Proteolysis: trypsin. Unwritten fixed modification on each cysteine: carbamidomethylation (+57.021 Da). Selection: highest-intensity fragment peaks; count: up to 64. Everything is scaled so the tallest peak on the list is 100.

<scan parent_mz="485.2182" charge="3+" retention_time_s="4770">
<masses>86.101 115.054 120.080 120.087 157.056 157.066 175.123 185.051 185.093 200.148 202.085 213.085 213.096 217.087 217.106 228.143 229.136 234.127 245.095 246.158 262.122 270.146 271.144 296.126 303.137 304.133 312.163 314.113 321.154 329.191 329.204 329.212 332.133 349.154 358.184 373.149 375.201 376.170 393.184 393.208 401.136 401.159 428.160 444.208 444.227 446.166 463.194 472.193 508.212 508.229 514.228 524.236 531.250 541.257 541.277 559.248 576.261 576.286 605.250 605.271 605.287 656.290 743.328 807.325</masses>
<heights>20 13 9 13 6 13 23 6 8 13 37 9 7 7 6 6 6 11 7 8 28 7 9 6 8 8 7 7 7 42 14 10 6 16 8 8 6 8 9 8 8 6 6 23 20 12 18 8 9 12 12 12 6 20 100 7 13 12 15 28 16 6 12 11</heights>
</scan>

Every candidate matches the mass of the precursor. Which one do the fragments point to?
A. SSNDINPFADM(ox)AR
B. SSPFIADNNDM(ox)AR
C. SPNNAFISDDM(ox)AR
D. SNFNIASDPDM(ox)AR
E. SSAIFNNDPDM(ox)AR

The answer is D.

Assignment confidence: 0.99
Peak assignments:
m/z 541.28: y5-CH4SO
m/z 329.19: y3-CH4SO
m/z 202.09: b2
m/z 605.27: y5
m/z 463.19: b4
m/z 349.15: b3
m/z 576.29: b5
m/z 446.17: b4-NH3
m/z 743.33: y7-CH4SO
m/z 807.33: y7
m/z 120.08: F immonium
m/z 508.21: y4
m/z 393.18: y3
m/z 246.16: y2
m/z 376.17: y3-NH3
m/z 303.14: y5++
m/z 559.25: b5-NH3
m/z 321.15: a3
m/z 375.20: internal FNI